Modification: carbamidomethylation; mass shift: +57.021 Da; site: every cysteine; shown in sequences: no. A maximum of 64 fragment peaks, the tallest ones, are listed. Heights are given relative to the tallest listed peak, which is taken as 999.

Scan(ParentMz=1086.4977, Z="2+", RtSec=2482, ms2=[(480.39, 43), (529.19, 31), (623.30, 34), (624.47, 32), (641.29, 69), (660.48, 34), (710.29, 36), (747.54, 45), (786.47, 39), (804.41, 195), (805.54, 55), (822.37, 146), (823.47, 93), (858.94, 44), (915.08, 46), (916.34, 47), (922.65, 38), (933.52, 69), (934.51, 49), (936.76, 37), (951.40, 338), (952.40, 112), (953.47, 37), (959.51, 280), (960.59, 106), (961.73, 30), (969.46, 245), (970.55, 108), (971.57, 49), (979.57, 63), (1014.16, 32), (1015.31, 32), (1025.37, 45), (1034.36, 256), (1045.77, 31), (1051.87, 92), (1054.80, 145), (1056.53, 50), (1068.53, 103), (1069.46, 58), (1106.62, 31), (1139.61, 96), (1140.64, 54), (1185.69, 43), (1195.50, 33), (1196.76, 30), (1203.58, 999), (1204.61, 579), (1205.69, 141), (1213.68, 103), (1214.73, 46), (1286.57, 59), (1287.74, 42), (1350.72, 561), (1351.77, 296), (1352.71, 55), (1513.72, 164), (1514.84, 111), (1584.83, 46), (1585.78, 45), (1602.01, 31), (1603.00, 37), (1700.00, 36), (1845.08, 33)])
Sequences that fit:
1. GSALGSDAYFPM[+15.9949]PDTVEEAAK 99%
Molecular formula: C94H142N22O35S | Theoretical neutral mass: 2170.9729 Da | Bonds covered: 8 of 20 | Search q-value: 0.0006 | Protein's organism: Bacillus subtilis | Residues the ladder does not order: G1-L4, G5-D7, P13-D14, T15-K21
Fragment matches:
* 1203.58 = y11
* 1204.61 = y11 13C
* 1350.72 = y12
* 951.40 = b10-H2O
* 1351.77 = y12 13C
* 959.51 = y9
* 969.46 = b10
* 804.41 = b9-H2O
* 1513.72 = y13
* 822.37 = b9
* 952.40 = b10-H2O 13C
* 1514.84 = y13 13C
* 970.55 = b10 13C
* 960.59 = y9 13C
* 1213.68 = b12
* 823.47 = b9 13C
* 641.29 = b8-H2O
* 805.54 = b9-H2O 13C
* 1584.83 = y14
* 1214.73 = b12 13C
* 747.54 = y7
* 1585.78 = y14 13C
* 922.65 = y17++
* 1195.50 = b12-H2O
* 1106.62 = y10

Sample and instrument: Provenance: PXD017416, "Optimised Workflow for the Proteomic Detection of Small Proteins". Sample: Bacillus subtilis subsp. subtilis str. 168. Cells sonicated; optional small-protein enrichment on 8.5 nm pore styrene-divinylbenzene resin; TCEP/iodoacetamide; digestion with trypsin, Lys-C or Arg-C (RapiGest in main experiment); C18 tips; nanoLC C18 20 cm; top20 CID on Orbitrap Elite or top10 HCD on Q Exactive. Digestion: trypsin. Fragmentation used: CID. Fragments were measured at unit resolution, so match them within 0.5 m/z.